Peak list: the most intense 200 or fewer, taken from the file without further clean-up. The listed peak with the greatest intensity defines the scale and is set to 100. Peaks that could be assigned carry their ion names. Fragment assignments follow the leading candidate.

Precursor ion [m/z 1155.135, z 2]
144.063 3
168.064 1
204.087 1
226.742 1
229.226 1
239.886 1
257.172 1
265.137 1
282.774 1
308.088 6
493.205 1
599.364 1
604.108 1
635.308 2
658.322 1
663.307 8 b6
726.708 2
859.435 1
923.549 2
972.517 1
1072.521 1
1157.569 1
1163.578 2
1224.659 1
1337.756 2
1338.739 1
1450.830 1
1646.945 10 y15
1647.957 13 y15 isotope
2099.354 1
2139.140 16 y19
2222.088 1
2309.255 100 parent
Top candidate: VAPEEHPILLTEAPLNPKANR (60%) / anything else (40%)
Precursor neutral mass: 2308.255 Da

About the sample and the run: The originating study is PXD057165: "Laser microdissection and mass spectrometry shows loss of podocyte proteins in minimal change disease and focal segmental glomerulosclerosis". Sample: Homo sapiens. Experimental condition: material: kidney glomeruli (laser-microdissected, FFPE biopsy); clinical group: primary focal segmental glomerulosclerosis. The digestion used trypsin. Spectrometer: Q Exactive.